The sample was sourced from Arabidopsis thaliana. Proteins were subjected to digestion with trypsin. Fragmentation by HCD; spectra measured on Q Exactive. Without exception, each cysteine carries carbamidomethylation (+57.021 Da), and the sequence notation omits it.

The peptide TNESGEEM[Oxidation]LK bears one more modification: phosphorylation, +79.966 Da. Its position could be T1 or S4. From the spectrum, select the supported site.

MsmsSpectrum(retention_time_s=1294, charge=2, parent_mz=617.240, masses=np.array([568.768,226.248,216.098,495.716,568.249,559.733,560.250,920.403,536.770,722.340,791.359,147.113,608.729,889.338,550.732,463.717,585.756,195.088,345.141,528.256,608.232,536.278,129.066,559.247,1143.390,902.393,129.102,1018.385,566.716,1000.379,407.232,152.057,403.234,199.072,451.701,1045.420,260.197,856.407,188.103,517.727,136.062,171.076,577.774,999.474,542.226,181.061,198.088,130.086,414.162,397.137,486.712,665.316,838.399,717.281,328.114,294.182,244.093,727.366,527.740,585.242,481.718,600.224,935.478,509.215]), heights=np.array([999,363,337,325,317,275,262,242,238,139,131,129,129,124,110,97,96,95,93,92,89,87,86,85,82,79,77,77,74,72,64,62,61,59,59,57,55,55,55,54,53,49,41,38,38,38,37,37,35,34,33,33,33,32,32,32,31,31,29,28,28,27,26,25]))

The site of modification is S4; the peptide is TNES[Phospho]GEEM[Oxidation]LK. Placement on S4 fits b2 at 216.098, b3 at 345.141 and y7 at 889.338; placement on T1 does not.

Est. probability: 0.99
What each peak is: 129.102 -> y1-H2O; 130.086 -> y1-NH3; 147.113 -> y1; 188.103 -> a2; 198.088 -> b2-H2O; 199.072 -> b2-NH3; 216.098 -> b2; 260.197 -> y2; 328.114 -> b3-NH3; 345.141 -> b3; 407.232 -> y3; 414.162 -> b4-H3PO4; 517.727 -> y9-H3PO4++; 536.278 -> y4; 566.716 -> y9++; 568.249 -> precursor-H3PO4++; 585.242 -> precursor-CH4SO++; 600.224 -> b6-H3PO4; 608.232 -> precursor-H2O++; 608.729 -> precursor-NH3++; 665.316 -> y5; 722.340 -> y6; 791.359 -> y7-H3PO4; 889.338 -> y7; 920.403 -> y8-H3PO4; 1000.379 -> y8-H2O; 1018.385 -> y8